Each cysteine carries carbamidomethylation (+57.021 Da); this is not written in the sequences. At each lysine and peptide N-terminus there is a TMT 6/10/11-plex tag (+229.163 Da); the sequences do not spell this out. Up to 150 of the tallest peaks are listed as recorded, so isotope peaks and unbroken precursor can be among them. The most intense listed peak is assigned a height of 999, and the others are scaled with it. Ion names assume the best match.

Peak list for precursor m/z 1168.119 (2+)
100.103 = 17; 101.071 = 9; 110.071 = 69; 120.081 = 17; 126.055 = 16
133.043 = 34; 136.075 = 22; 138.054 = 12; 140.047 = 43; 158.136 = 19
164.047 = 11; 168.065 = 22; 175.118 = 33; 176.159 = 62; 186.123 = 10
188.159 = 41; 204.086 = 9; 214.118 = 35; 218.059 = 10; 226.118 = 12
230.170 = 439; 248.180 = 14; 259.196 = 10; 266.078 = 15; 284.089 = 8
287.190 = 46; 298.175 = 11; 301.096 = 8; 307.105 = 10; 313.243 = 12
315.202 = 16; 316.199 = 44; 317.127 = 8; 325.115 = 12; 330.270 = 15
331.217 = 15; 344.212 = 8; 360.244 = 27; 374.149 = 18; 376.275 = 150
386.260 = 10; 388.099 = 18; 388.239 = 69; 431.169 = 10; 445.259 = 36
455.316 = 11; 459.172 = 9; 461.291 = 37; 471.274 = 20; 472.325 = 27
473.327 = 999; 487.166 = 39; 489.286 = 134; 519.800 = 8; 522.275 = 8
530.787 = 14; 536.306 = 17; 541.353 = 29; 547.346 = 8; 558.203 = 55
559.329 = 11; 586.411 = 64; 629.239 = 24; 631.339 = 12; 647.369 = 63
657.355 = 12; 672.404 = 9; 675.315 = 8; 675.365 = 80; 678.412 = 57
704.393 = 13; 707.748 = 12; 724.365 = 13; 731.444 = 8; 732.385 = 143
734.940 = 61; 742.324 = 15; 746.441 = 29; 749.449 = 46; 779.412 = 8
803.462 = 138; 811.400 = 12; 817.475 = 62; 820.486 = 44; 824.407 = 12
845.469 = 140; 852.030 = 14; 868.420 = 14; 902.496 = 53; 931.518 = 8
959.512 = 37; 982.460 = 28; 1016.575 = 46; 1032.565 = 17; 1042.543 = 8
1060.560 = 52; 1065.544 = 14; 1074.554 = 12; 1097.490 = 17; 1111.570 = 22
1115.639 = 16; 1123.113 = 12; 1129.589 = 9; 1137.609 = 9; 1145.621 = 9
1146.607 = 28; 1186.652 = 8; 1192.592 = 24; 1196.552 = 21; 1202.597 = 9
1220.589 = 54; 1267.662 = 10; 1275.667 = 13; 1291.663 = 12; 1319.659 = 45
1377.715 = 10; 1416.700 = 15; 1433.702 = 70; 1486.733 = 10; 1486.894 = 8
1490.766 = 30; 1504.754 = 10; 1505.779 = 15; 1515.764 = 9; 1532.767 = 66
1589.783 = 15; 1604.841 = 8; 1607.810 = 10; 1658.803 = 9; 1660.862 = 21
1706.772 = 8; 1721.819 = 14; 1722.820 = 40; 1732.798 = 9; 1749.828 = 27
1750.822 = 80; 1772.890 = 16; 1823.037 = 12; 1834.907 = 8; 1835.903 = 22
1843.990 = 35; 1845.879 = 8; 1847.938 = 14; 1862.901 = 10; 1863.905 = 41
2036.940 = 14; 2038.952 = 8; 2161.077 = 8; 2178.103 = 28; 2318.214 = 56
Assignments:
133.043  imm C(cam)
186.123  int VN-CO
214.118  int VN
218.059  int GC
230.170  intact tag
259.196  a1
287.190  b1
317.127  int VGC
360.244  a2
374.149  int CVN
376.275  y1
388.239  b2
431.169  int NVGC
455.316  y2-H2O
461.291  a3
471.274  b3-H2O
473.327  y2
489.286  b3
586.411  y3
647.369  a4
657.355  b4-H2O
675.365  b4
704.393  a5
732.385  b5
746.441  y4
803.462  y5
817.475  a6
845.469  b6
902.496  b7
931.518  a8
959.512  b8
1016.575  y7
1032.565  a9
1042.543  b9-H2O
1060.560  b9
1115.639  y8
1192.592  a10
1220.589  b10
1275.667  y9
1291.663  a11
1319.659  b11
1433.702  b12
1490.766  y12
1532.767  b13
1589.783  b14
1660.862  y14
1721.819  a15
1732.798  b15-NH3
1749.828  b15
1834.907  a16
1845.879  b16-NH3
1862.901  b16
Ranked matches:
- GTTWGLGGTCVNVGCIPK (prob. 0.99)
Modified residues: only the fixed ones
Theoretical neutral mass: 2334.2230 Da
Backbone bonds with an ion: 17 of 17
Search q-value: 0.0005
Protein match: thioredoxin-disulfide reductase (NADPH) (NEMVEDRAFT_v1g188544, A7SDH7)
Position in protein: 147-164
Protein's organism: Nematostella vectensis
Observed mass: 2334.223 Da
Residues whose order the peaks leave open: none

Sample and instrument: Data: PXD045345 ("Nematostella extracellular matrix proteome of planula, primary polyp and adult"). Biological source: Nematostella vectensis. Mesoglea decellularized with N-lauryl-sarcosinate and water washes; proteins solubilized in 1 M DTT at 90 °C, TCA precipitated, SP3 trypsin digestion, TMT10plex labelling pooled as TMT9plex, offline high pH RP fractionation, LC-MS/MS on Q Exactive. The sample: material: decellularized mesoglea (extracellular matrix). Digestion enzyme: trypsin. Which instrument? Q Exactive.